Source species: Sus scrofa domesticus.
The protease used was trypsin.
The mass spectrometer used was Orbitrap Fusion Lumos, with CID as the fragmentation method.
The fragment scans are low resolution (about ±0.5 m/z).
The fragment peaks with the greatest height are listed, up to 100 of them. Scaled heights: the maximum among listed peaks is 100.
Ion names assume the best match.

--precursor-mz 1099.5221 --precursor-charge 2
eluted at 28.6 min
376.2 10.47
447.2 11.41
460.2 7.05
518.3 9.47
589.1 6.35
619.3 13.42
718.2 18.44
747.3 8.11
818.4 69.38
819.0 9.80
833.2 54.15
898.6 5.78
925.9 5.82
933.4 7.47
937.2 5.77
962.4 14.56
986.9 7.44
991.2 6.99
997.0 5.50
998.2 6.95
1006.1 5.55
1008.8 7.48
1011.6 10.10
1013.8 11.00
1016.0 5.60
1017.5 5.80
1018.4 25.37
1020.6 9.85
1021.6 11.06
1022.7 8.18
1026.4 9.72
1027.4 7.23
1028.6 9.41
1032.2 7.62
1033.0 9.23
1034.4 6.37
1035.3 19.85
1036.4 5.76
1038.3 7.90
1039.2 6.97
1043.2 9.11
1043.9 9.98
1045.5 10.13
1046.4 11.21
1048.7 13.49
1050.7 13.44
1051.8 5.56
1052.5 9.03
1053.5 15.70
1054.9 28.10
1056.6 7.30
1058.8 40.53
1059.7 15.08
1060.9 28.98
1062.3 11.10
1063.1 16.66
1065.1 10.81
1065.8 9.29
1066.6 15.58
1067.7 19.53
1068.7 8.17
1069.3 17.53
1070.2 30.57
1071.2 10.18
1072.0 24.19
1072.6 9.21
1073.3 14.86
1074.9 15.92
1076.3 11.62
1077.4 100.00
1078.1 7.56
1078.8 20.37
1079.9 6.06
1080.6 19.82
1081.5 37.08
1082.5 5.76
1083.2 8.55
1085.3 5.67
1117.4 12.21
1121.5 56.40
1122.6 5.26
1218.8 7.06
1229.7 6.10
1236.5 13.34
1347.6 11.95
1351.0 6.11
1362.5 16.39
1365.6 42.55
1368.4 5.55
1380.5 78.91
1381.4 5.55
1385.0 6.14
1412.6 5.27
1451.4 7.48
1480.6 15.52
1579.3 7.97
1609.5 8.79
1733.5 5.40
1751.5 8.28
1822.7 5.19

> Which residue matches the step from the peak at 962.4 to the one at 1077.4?
gap=115.0; residue=aspartate (D); residue mass=115.0

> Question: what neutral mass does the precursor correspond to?
The expression (m/z − 1.00728) × 2 evaluates to 2197.030 Da.

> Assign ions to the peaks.
376.2 [y1+], 447.2 [y2+], 518.3 [y3+], 619.3 [y4+], 747.3 [y5+], 818.4 [y6+], 933.4 [y7+], 1034.4 [y8+], 1121.5 [y9+], 1236.5 [y10+], 1365.6 [y11+], 1480.6 [y12+], 1609.5 [y13+], 460.2 [b2+], 589.1 [b3+], 718.2 [b4+], 833.2 [b5+], 962.4 [b6+], 1077.4 [b7+], 1380.5 [b10+], 1451.4 [b11+], 1751.5 [b14+], 1822.7 [b15+], 1017.5 [y8-NH3+], 1362.5 [b10-H2O+], 1733.5 [b14-H2O+], 1122.6 [y9+ isotope], 1381.4 [b10+ isotope]

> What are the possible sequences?
(+229.16)-TEEEDEDSTDAQTAAK(+229.16) [very high, 99%]

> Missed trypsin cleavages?
There are none.